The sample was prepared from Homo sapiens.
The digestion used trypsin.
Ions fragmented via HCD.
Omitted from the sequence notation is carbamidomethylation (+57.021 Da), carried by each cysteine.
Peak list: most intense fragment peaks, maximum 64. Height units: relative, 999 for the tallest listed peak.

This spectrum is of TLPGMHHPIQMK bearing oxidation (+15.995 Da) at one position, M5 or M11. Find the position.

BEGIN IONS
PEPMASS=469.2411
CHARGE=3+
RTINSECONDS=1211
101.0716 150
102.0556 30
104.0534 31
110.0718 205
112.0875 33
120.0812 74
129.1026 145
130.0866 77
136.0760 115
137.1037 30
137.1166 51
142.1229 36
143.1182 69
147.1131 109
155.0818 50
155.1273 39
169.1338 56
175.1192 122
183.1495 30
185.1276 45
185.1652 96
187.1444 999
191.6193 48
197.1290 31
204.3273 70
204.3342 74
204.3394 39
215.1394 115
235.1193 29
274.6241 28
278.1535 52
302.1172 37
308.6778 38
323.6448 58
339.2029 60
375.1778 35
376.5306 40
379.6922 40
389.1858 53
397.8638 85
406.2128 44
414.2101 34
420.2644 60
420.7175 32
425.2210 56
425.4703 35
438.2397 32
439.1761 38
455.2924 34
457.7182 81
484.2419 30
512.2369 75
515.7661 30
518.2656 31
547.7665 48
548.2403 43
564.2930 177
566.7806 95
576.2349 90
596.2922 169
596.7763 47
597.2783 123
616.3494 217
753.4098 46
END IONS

Placement on M5 fits y2 at 278.1535, y5 at 616.3494 and y6 at 753.4098; placement on M11 does not. The position is M5, as in TLPGM[Oxidation]HHPIQMK.

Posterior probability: 0.99
Peak labels:
y1 147.11
y2 278.15
y3 406.21
y5 616.35
y5²⁺ 308.68
y6 753.41
y9²⁺ 547.77
y10²⁺ 596.29
y10³⁺ 397.86
b2 215.14
y1-H2O 129.10
y1-NH3 130.09
y3-NH3 389.19
y9-CH4SO²⁺ 515.77
y10-CH4SO²⁺ 564.29
b2-H2O 197.13
a2 187.14
internal PG 155.08
internal HP 235.12
internal PGM[Oxidation] 302.12
internal PIQ 339.20
internal PGM[Oxidation]H 439.18
internal PGM[Oxidation]HH 576.23
imm Q 101.07
imm M 104.05
imm H 110.07